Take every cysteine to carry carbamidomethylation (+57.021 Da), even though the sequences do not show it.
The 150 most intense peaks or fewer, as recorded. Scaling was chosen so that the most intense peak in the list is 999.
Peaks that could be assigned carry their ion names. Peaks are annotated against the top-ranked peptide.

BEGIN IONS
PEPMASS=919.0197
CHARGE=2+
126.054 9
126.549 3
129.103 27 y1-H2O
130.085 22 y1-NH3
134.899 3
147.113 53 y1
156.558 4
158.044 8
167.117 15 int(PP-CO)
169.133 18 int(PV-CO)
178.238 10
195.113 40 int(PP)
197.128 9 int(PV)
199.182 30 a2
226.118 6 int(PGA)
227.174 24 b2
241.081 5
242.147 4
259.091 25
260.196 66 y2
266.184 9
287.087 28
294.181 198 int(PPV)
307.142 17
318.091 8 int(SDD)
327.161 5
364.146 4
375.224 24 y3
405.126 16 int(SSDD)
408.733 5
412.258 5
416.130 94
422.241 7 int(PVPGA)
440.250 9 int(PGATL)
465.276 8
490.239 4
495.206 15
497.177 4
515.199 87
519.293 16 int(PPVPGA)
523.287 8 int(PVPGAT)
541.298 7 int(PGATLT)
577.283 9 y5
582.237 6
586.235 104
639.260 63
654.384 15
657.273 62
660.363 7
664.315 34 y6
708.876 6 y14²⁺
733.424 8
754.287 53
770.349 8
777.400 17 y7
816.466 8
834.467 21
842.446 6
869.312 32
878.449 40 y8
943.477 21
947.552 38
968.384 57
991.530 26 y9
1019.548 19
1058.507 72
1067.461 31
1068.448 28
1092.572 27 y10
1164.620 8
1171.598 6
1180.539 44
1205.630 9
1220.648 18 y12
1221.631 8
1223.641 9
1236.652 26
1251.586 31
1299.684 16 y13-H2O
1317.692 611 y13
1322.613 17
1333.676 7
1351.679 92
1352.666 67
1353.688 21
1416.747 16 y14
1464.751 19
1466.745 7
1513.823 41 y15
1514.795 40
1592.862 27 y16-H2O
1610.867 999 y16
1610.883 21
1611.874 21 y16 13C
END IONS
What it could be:
* LLPPVPGATLTLSSDDIK (99%)
Modified residues: none
Formula: C83H141N19O27
Theoretical neutral mass: 1836.0244 Da
Precursor error: +0.2 ppm
Species: Trichoplusia ni
Order not fixed by the main ion series: G7-A8, S14-D15

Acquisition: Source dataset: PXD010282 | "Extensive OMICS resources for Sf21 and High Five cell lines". Species in the dataset: Spodoptera frugiperda and Trichoplusia ni. Enzymatic digestion was performed using trypsin. Fragment peaks have been charge-reduced to 1+ wherever their charge could be determined.